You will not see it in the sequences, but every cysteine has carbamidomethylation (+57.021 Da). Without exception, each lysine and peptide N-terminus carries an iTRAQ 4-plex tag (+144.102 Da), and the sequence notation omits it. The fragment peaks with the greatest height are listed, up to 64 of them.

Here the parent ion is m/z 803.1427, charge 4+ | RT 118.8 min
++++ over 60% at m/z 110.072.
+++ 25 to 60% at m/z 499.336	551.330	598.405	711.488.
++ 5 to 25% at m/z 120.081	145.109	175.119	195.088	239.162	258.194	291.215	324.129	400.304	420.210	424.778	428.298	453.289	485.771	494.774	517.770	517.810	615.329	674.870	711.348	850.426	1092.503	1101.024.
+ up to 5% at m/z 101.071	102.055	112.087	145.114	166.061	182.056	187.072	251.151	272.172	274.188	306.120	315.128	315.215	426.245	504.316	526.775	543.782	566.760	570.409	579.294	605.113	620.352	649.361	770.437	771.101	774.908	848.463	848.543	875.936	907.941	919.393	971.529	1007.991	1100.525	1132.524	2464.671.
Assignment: LGIAVIHGEAQDAESDLVDGRHS[Phospho]PPM[Oxidation]VR
Confidence in the match: 98%
Next best: none
Mass error: -1.3 ppm; Intensity explained: 76%; Bonds covered: 17 of 27; Source protein: Phosphoribosyl pyrophosphate synthase-associated protein 2 (Prpsap2, Q8R574); Protein positions: 205-232; Precursor neutral mass: 3208.542 Da; Residues whose order the peaks leave open: A10-D12, A13-E14, S15-D16, L17-D19, G20-R21, H22-S23, P24-M26
Peak identities: 175.119: y1; 274.188: y2; 615.329: y5; 919.393: y7; 566.760: y9²⁺; 258.194: b1; 315.215: b2; 428.298: b3; 499.336: b4; 598.405: b5; 711.488: b6; 848.543: b7; 424.778: b7²⁺; 453.289: b8²⁺; 517.810: b9²⁺; 674.870: b12²⁺; 774.908: b14²⁺; 875.936: b16²⁺; 551.330: y5-CH4SO; 517.770: y9-H3PO4²⁺; 400.304: a3; 570.409: a5; 187.072: internal GE; 195.088: internal HG; 251.151: internal IH; 306.120: internal HGE-H2O; 315.128: internal AQD; 324.129: internal HGE; 101.071: imm. Q; 102.055: imm. E; 110.072: imm. H; 112.087: imm. R-NH3; 145.109: tag ion

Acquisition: Biological source: Mus musculus. The sample was digested using trypsin. Measured on Q Exactive.